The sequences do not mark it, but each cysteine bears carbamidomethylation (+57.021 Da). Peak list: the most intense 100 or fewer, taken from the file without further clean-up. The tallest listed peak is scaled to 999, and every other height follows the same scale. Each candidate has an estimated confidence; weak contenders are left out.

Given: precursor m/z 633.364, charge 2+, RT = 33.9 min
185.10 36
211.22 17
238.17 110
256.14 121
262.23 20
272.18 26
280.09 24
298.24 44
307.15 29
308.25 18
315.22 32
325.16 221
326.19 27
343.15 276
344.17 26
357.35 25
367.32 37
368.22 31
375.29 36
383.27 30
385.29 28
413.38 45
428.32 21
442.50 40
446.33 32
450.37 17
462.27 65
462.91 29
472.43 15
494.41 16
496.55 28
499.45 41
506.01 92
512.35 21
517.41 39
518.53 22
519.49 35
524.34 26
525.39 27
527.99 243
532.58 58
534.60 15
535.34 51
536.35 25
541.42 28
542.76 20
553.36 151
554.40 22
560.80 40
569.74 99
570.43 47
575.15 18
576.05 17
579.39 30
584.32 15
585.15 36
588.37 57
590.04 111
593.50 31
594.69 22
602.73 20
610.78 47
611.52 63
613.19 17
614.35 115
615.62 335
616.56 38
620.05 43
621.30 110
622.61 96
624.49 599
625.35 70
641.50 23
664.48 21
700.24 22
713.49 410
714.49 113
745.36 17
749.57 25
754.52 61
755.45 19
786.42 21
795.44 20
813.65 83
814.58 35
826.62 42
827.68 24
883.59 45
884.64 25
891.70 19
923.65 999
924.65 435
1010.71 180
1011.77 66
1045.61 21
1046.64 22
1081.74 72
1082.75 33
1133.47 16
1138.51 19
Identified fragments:
m/z 262.23: y2
m/z 375.29: y3
m/z 446.33: y4
m/z 517.41: y5
m/z 713.49: y7
m/z 826.62: y8
m/z 923.65: y9
m/z 1010.71: y10
m/z 506.01: y10++
m/z 1081.74: y11
m/z 541.42: y11++
m/z 590.04: y12++
m/z 185.10: b2
m/z 256.14: b3
m/z 343.15: b4
m/z 553.36: b6
m/z 749.57: b8
m/z 428.32: y4-H2O
m/z 499.45: y5-H2O
m/z 238.17: b3-H2O
m/z 325.16: b4-H2O
m/z 535.34: b6-H2O
m/z 315.22: a4
m/z 525.39: a6
m/z 624.49: parent-H2O++
m/z 536.35: b6-H2O M+1
m/z 554.40: b6 M+1
m/z 714.49: y7 M+1
m/z 827.68: y8 M+1
m/z 924.65: y9 M+1
m/z 1011.77: y10 M+1
m/z 1082.75: y11 M+1
Candidate: SPASPLPVAALSR (99%)
Modified residues: none
Elemental formula: C56H96N16O17
Theoretical neutral mass: 1264.7139 Da
Bond coverage: 10 of 12
Residues whose order the peaks leave open: P7-V8, S12-R13

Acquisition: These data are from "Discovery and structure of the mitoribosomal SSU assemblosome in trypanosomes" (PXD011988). The sample was prepared from Trypanosoma brucei brucei TREU927. Sample details: strain: TREU927; material: affinity-purified mitoribosomal small subunit assembly intermediate. The digesting enzyme was trypsin. Instrument: LTQ Orbitrap Elite. The fragment scans are low resolution (about ±0.5 m/z).